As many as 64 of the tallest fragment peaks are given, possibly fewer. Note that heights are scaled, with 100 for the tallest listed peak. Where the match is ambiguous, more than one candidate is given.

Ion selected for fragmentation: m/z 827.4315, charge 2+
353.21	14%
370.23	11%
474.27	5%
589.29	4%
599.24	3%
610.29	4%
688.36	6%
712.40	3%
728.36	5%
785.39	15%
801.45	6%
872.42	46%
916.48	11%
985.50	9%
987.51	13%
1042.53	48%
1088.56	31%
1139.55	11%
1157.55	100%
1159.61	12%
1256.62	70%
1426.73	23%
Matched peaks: y5 (728.36), y6 (785.39), y7 (872.42), y8 (985.50), y9 (1042.53), y10 (1157.55), y11 (1256.62), y13 (1426.73), y4-NH3 (610.29), y10-H2O (1139.55)
Putative peptide: INGLVDGISGTW(+31.99)YVK
Posterior probability: 85%
Modified residues: dioxidation on W12
Chemical formula: C75H116N18O24
Backbone bonds with an ion: 8 of 14

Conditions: The specimen is from Arabidopsis thaliana. Recorded for this sample: strain: Col-0; time: 2.5 weeks growth; medium: soil, 16 hour photoperiod. Protease used: trypsin. Mass spectrometer used: Q Exactive.